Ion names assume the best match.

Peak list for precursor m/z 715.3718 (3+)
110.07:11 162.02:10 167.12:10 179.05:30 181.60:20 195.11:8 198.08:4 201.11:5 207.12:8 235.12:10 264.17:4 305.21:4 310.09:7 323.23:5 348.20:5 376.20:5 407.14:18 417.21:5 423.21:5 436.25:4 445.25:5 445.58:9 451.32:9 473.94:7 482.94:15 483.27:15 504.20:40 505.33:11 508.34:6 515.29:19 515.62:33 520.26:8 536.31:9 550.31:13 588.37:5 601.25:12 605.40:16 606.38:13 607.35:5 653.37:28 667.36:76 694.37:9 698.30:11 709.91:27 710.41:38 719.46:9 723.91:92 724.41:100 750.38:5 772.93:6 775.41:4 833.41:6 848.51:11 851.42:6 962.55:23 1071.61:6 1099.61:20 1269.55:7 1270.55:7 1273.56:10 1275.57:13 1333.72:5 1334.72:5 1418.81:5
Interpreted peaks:
ion	m/z
y1 +C[Carbamidomethyl]	179.05
y2 +M	310.09
y3 +P	407.14
y4 +P	504.20
y5 +P	601.25
y6 +P	698.30
b2 +[TMTpro]-TV	505.33
b3 +T	606.38
b4 +I	719.46
b5 +E	848.51
b6 +N	962.55
b7 +H	1099.61
b7++	550.31
b9 +PH	1333.72
b9++	667.36
b10++ +L	723.91
b3-H2O	588.37
a7	1071.61
int(PP-CO)	167.12
int(PP)	195.11
int(HP-CO)	207.12
int(HP)	235.12
int(PHL)	348.20
int(PPPM)	423.21
int(PPPPM)	520.26
imm. H	110.07
tag ion	305.21
b10++ M+1	724.41
b9 M+1	1334.72
Plausible peptides:
1. [TMTpro]-TVTIENHPHLPPPPMC[Carbamidomethyl]: 99%
Elemental formula: C89[13C]7H151N23[15N]2O26S2; Theoretical neutral mass: 2143.0879 Da; Error: +2.6 ppm; Bonds covered: 13 of 15; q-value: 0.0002; Source protein: Ubiquitin-like-conjugating enzyme ATG3 (Atg3, Q9CPX6); Position in protein: 244-259; Taxon: Mus musculus; Neutral mass: 2143.094 Da; Order taken from the database: T1-V2, P8-H9

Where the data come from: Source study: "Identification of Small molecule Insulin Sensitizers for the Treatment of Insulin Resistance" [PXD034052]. The specimen is from Mus musculus. Experimental condition: multiplex: pooled TMTpro-16plex channels of mixed experimental conditions. The digesting enzyme was trypsin. For these measurements the instrument was Orbitrap Eclipse and fragmentation was done by HCD.